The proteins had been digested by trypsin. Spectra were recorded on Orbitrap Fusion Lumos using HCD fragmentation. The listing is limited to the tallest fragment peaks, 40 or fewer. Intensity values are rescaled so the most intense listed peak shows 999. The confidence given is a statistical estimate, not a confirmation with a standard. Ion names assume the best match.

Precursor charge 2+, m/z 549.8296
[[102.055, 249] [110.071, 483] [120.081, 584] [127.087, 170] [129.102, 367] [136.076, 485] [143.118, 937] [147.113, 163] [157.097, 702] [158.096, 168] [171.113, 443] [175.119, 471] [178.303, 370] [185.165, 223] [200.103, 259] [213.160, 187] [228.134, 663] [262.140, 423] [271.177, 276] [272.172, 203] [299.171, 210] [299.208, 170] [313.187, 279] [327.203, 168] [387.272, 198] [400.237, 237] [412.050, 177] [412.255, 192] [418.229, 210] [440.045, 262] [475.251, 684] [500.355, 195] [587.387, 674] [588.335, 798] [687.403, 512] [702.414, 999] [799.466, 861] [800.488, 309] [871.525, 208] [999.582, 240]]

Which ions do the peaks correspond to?
129.102	a2
147.113	y1
157.097	b2
200.103	internal-GAA
228.134	b3
262.140	y2
271.177	a4
299.171	b4
313.187	internal-GAAL
327.203	internal-VLGG
412.255	b5
418.229	y4
475.251	y5
588.335	y6
687.403	y7
800.488	y8
871.525	y9
999.582	y11

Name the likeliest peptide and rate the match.
* VGAALVLGGVDK | 99%

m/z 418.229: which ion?
You are looking at y4 at m/z 418.229, which corresponds to the last 4 residues (GVDK), charge 1+.